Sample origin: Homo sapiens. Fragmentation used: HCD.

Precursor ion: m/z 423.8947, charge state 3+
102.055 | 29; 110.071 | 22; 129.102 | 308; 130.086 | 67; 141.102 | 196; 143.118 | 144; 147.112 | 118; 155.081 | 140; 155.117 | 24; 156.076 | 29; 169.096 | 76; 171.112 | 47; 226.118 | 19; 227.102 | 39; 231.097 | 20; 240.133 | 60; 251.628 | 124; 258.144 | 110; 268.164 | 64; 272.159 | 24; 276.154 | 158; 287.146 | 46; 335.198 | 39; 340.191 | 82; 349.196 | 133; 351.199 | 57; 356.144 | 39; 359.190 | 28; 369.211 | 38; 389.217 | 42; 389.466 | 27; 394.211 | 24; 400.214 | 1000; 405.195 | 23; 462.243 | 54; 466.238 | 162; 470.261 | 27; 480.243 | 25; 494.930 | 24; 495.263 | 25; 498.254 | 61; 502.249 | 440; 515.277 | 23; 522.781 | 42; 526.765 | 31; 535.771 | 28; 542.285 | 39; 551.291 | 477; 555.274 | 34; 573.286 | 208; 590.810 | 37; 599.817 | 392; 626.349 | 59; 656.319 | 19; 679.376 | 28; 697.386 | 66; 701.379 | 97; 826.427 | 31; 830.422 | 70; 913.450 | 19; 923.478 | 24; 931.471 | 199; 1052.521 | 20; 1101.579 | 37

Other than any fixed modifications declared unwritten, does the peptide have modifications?
No, none.

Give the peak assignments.
y1 147.112, y2 276.154, y3 405.195, y4 502.249, y4^2 251.628, y5 573.286, y5^2 287.146, y6 701.379, y7 830.422, y8 931.471, y8^2 466.238, y9^2 522.781, y10 1101.579, y10^2 551.291, y11^2 599.817, y11^3 400.214, b2 169.096, b3 226.118, b7 697.386, b7^2 349.196, y1-18 129.102, y1-17 130.086, y2-18 258.144, y5-18 555.274, y10-18^2 542.285, y11-18^2 590.810, b7-18 679.376, b7-18^2 340.191, a2 141.102, internal GI-28 143.118, internal PG 155.081, internal GI 171.112, internal PE 227.102, internal TE 231.097, internal PGI 268.164, internal GIT 272.159, internal PEE 356.144, internal TEK 359.190, internal PGIT 369.211, internal PGITE 498.254, internal PGITEK 626.349, imm(E) 102.055

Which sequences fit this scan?
1) APGITEKAPEEK: very strong, 99%